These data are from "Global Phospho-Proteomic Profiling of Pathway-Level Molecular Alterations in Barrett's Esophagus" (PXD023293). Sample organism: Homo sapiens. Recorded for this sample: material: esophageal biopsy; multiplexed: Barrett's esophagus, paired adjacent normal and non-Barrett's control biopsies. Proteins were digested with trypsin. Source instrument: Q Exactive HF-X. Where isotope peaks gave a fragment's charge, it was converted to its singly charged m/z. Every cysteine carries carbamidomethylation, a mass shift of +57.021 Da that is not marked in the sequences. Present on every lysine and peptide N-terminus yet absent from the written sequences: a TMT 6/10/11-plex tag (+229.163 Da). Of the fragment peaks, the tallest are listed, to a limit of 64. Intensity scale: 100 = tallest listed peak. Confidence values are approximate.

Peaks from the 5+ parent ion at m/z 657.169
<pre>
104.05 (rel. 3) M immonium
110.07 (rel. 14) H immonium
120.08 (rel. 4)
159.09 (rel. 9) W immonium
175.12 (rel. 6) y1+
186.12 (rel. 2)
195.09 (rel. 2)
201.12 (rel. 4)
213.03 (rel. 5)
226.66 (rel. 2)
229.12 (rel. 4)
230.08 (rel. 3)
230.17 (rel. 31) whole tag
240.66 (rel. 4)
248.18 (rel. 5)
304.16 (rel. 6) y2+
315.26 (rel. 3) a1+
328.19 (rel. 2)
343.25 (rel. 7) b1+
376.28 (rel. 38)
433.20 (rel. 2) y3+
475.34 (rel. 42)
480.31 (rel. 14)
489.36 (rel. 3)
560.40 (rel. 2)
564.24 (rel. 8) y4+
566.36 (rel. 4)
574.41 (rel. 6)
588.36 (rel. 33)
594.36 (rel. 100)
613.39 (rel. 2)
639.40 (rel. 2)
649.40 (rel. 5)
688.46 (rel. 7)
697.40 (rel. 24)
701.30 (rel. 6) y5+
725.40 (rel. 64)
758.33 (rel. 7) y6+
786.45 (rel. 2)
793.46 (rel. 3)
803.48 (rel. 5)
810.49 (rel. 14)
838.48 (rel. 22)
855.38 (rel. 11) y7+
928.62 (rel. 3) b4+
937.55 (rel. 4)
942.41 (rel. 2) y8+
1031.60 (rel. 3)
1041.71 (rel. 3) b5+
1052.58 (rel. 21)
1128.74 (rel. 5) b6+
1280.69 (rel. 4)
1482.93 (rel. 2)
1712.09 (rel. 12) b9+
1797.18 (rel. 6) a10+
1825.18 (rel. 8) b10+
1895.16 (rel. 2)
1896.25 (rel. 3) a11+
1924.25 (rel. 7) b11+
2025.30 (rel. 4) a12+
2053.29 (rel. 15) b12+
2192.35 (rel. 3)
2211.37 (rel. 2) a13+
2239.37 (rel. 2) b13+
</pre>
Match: IIDKISPEKLVEWTSPGHMEER
Confidence: 99%
PTMs: only the fixed ones | Explained intensity: 29% | Backbone bonds with an ion: 17 of 21 | Species: Homo sapiens | Measured neutral mass: 3280.809 Da | Order taken from the database: I2-K4, P7-K9